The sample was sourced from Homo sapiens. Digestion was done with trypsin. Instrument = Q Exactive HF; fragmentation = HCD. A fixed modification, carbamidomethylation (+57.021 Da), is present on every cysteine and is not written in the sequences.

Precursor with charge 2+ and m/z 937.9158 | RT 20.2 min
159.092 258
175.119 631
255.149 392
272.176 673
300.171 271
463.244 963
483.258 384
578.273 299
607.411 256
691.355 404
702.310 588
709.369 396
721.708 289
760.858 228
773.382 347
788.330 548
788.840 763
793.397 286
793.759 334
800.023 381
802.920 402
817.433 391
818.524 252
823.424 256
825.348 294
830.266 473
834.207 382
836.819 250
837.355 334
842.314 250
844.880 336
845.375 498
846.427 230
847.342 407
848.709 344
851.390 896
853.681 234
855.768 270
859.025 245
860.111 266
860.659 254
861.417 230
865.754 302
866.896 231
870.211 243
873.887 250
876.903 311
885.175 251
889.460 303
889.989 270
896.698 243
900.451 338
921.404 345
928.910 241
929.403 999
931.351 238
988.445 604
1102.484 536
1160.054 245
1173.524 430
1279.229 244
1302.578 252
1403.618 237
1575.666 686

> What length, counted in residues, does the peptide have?
It has 15 residues.

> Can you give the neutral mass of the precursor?
1873.817 Da, where the mass equals 2 times (m/z − 1.00728).

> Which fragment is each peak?
175.119  y1 +R
463.244  y3 +CK
578.273  y4 +D
691.355  y5 +L
851.390  y6 +C
988.445  y7 +H
1102.484  y8 +N
1173.524  y9 +A
1302.578  y10 +E
1403.618  y11 +T
1575.666  y13 +GD
788.330  y13^2
844.880  y14^2 +L
300.171  b2 +WL
702.310  b6
272.176  a2
928.910  precursor-H2O^2
929.403  precursor-NH3^2
159.092  imm W
845.375  y14^2+i

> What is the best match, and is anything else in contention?
WLGDTEANHCLDCKR (99%)

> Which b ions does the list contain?
b2 and b6.